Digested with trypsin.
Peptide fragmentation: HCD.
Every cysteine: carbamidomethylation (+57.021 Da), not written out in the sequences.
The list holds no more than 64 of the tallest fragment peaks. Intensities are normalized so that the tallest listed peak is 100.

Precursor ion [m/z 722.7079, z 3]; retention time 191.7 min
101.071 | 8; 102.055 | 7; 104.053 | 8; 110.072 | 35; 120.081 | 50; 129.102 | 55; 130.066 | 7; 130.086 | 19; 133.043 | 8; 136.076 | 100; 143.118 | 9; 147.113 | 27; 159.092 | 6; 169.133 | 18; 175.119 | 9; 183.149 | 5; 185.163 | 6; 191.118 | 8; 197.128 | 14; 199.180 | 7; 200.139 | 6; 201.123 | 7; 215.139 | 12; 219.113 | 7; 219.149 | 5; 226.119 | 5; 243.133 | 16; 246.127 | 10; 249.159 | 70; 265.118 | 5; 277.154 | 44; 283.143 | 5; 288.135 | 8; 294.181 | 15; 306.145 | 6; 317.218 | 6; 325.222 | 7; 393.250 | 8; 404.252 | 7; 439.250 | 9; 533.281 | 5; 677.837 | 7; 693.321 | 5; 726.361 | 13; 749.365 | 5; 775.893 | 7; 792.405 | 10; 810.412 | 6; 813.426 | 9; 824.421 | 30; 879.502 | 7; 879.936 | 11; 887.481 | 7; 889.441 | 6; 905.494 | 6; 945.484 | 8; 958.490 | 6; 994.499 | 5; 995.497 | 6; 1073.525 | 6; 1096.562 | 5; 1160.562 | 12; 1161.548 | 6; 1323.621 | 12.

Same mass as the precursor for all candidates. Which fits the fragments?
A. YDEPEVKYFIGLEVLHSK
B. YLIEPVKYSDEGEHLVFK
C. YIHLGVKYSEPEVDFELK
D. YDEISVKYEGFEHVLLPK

Choose B, YLIEPVKYSDEGEHLVFK.

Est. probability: 0.99
Labelled peaks: 147.113 y1, 294.181 y2, 393.250 y3, 197.128 y3²⁺, 958.490 y8, 1073.525 y9, 1160.562 y10, 1323.621 y11, 726.361 y12²⁺, 775.893 y13²⁺, 824.421 y14²⁺, 945.484 y16²⁺, 277.154 b2, 129.102 y1-H2O, 130.086 y1-NH3, 879.936 y15-H2O²⁺, 249.159 a2, 215.139 int. IE-CO, 243.133 int. IE, 325.222 int. PVK, 102.055 imm(E), 110.072 imm(H), 120.081 imm(F), 136.076 imm(Y)